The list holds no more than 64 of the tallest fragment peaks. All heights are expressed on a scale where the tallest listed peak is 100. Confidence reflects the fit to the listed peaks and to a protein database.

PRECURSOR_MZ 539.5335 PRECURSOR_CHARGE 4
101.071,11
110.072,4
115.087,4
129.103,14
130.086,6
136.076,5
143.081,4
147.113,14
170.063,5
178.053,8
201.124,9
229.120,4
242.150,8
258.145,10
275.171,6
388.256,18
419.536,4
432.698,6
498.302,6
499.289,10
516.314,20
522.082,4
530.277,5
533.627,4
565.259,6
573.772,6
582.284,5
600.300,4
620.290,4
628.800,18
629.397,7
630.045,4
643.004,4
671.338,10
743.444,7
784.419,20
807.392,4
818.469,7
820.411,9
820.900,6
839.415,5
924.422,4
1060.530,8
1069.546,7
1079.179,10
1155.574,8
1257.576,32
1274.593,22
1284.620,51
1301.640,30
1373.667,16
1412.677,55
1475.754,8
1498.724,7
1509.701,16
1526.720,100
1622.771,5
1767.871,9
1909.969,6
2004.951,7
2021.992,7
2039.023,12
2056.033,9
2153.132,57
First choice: VEADRGRELEEQNLQLQK
Conf.: 99%
Theoretical neutral mass: 2154.1029 Da
Error: +0.9 ppm
Bond coverage: 10 of 17
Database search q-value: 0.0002
Taxon: Homo sapiens
What each peak is: 1526.720 (b13) | 1412.677 (b12) | 1284.620 (b11) | 516.314 (y4) | 388.256 (y3) | 1509.701 (b13-NH3) | 129.103 (y1-H2O) | 147.113 (y1) | 2039.023 (y17-NH3) | 101.071 (imm Q) | 258.145 (y2-NH3) | 499.289 (y4-NH3) | 2056.033 (y17) | 820.411 (b14²⁺) | 201.124 (a2) | 1767.871 (b15) | 1155.574 (b10) | 242.150 (internal LQ) | 743.444 (y6) | 1498.724 (a13) | 629.397 (y5) | 275.171 (y2) | 498.302 (y4-H2O) | 1909.969 (y16-NH3) | 130.086 (y1-NH3) | 1622.771 (b14-NH3) | 643.004 (y16³⁺) | 229.120 (b2)

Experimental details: In terms of species, the sample is from Homo sapiens. Sample details: strain: HCT116; material: cells; treatment: DSP crosslinking; extract: immunoprecipitation, on-bead tryptic digest. The protease here was trypsin. Note that the instrument was Q Exactive Plus. Peaks come from MaxQuant's processed lists, in which most multiply charged fragments are given as 1+.